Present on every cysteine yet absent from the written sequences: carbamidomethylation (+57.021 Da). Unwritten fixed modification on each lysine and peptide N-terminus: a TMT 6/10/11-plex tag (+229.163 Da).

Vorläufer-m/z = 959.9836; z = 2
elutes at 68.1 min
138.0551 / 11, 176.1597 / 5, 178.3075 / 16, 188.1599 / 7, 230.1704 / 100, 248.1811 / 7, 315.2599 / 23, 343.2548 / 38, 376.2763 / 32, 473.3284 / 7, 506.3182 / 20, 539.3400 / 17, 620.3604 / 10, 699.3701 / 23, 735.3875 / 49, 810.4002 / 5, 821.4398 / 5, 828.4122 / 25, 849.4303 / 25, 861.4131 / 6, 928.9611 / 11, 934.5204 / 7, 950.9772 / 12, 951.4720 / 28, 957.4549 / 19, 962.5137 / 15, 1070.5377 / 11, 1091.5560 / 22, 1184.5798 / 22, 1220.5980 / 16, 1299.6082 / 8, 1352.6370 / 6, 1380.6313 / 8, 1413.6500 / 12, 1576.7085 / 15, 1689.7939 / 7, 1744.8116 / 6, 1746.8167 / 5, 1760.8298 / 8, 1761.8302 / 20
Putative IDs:
1) LYNDNLEECYK (high, 99%)
Chemical formula: C79[13C]8H133N17[15N]2O27S; Precursor mass error: -1.1 ppm; Matched intensity: 83%; Neutral mass: 1917.953 Da; Order not shown by the fragments: none
Ions assigned: 230.1704 [whole tag]; 315.2599 [a1]; 343.2548 [b1]; 376.2763 [y1]; 506.3182 [b2]; 539.3400 [y2]; 620.3604 [b3]; 699.3701 [y3]; 735.3875 [b4]; 810.4002 [y4-H2O]; 821.4398 [a5]; 828.4122 [y4]; 849.4303 [b5]; 934.5204 [a6]; 950.9772 [prec-H2O++]; 951.4720 [prec-NH3++]; 957.4549 [y5]; 962.5137 [b6]; 1070.5377 [y6]; 1091.5560 [b7]; 1184.5798 [y7]; 1220.5980 [b8]; 1299.6082 [y8]; 1352.6370 [a9]; 1380.6313 [b9]; 1413.6500 [y9]; 1576.7085 [y10]

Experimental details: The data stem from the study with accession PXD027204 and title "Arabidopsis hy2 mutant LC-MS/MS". Sample organism: Arabidopsis thaliana. Recorded for this sample: strain: Col-4; material: seedlings; genotype: wild type; medium: half-strength Murashige and Skoog, 1% sucrose, agar; fraction: 5. Protease for the digest: trypsin. The instrument was Orbitrap Fusion Lumos, and the fragmentation method was HCD.